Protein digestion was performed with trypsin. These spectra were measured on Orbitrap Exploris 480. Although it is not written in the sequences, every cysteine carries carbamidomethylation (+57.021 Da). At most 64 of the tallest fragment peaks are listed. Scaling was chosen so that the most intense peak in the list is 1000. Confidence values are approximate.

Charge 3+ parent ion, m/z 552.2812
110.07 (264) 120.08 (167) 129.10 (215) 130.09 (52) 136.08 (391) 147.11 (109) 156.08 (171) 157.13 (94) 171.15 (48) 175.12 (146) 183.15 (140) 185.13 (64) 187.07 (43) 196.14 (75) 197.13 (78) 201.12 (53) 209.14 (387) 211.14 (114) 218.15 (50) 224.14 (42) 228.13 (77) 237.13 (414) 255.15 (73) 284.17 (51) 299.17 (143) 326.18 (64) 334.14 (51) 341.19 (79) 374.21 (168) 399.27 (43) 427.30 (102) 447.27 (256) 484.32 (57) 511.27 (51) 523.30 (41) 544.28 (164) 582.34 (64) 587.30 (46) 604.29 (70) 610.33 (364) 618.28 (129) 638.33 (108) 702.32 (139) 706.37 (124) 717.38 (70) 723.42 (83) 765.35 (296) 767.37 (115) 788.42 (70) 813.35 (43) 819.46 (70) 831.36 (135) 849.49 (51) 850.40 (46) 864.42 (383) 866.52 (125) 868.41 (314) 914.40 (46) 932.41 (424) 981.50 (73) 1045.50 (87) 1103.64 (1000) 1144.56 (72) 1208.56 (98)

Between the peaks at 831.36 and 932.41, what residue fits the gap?
It works out to 101.05, which fits threonine (T) (residue mass 101.05).

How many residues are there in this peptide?
14 residues.

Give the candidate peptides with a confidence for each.
HVPIYITEDM[Oxidation]VGHK
ID confidence: firm

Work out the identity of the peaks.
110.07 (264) [H immonium] 120.08 (167) [?] 129.10 (215) [y1-H2O] 130.09 (52) [y1-NH3] 136.08 (391) [Y immonium] 147.11 (109) [y1] 156.08 (171) [?] 157.13 (94) [?] 171.15 (48) [?] 175.12 (146) [?] 183.15 (140) [?] 185.13 (64) [?] 187.07 (43) [?] 196.14 (75) [?] 197.13 (78) [?] 201.12 (53) [?] 209.14 (387) [a2] 211.14 (114) [?] 218.15 (50) [?] 224.14 (42) [b4 2+] 228.13 (77) [?] 237.13 (414) [b2] 255.15 (73) [?] 284.17 (51) [y2] 299.17 (143) [?] 326.18 (64) [?] 334.14 (51) [?] 341.19 (79) [y3] 374.21 (168) [internal PIY] 399.27 (43) [?] 427.30 (102) [?] 447.27 (256) [b4] 484.32 (57) [?] 511.27 (51) [?] 523.30 (41) [y5-CH4SO] 544.28 (164) [?] 582.34 (64) [a5] 587.30 (46) [y5] 604.29 (70) [?] 610.33 (364) [b5] 618.28 (129) [?] 638.33 (108) [y6-CH4SO] 702.32 (139) [y6] 706.37 (124) [?] 717.38 (70) [?] 723.42 (83) [b6] 765.35 (296) [?] 767.37 (115) [y7-CH4SO] 788.42 (70) [?] 813.35 (43) [y7-H2O] 819.46 (70) [?] 831.36 (135) [y7] 849.49 (51) [?] 850.40 (46) [?] 864.42 (383) [?] 866.52 (125) [?] 868.41 (314) [y8-CH4SO] 914.40 (46) [y8-H2O] 932.41 (424) [y8] 981.50 (73) [y9-CH4SO] 1045.50 (87) [y9] 1103.64 (1000) [?] 1144.56 (72) [y10-CH4SO] 1208.56 (98) [y10]

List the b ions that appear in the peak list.
b2, b4, b5 and b6.

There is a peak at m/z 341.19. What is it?
The signal at m/z 341.19 is annotated y3: the last 3 residues (GHK), charge 1+.